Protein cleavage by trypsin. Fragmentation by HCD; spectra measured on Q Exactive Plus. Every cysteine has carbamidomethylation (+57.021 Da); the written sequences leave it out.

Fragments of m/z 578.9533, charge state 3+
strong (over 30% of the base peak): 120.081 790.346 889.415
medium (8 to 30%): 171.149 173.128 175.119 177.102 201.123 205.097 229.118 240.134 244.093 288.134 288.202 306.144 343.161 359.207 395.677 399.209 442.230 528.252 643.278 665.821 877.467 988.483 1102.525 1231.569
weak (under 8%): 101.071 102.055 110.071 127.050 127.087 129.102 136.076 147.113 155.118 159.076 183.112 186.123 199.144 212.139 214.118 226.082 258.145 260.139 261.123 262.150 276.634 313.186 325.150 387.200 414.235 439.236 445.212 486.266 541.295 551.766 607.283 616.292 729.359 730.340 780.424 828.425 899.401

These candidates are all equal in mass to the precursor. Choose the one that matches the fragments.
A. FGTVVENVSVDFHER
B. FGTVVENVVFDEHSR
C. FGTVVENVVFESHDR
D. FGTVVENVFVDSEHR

Best fit: B

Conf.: 99%
Fragment matches:
mz,ion
175.119,y1
262.150,y2
399.209,y3
528.252,y4
643.278,y5
790.346,y6
395.677,y6(2+)
889.415,y7
445.212,y7(2+)
988.483,y8
1102.525,y9
551.766,y9(2+)
1231.569,y10
616.292,y10(2+)
665.821,y11(2+)
205.097,b2
306.144,b3
607.283,y10-18(2+)
288.134,b3-18
387.200,b4-18
486.266,b5-18
729.359,b7-18
730.340,b7-17
828.425,b8-18
177.102,a2
159.076,internal GT
171.149,internal VV-28
173.128,internal TV-28
183.112,internal TV-18
186.123,internal NV-28
199.144,internal VV
201.123,internal TV
214.118,internal NV
226.082,internal EN-18
229.118,internal VE
240.134,internal GTV-18
244.093,internal EN
258.145,internal GTV
313.186,internal NVV
325.150,internal VEN-18
343.161,internal VEN
442.230,internal VVEN
102.055,immonium E
110.071,immonium H
120.081,immonium F